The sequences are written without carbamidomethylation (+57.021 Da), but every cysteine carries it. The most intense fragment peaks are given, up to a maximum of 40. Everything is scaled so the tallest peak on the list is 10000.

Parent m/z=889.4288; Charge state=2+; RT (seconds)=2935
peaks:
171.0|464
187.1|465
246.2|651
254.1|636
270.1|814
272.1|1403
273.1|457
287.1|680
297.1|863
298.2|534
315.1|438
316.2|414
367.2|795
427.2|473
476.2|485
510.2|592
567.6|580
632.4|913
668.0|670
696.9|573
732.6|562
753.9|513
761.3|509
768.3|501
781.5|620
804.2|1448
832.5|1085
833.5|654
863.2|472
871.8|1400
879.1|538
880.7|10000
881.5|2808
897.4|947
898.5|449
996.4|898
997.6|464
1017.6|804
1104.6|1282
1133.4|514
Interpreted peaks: 272.1 (y2), 287.1 (a2), 297.1 (b2-H2O), 315.1 (b2), 427.2 (b3-NH3), 632.4 (y5), 668.0 (y12²⁺), 732.6 (y13²⁺), 753.9 (b13²⁺), 761.3 (b6), 832.5 (y7), 833.5 (y7 13C), 880.7 (prec-H2O²⁺), 1017.6 (y9), 1104.6 (y10)
Likeliest peptide: QWETESGKAEFNVPR [very strong, 99%]
Monoisotopic mass: 1776.8431 Da
Precursor mass error: -0.0 ppm
Bond coverage: 7 of 14
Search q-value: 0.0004

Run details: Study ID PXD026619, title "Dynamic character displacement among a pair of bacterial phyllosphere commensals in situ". Species listed for the study: Rhizobium sp. Leaf68 and Sphingomonas sp. Leaf257. The proteins underwent trypsin digestion. Instrument used: Orbitrap Fusion. Fragmentation used: HCD. Fragment masses are of low resolution, good to about 0.5 m/z.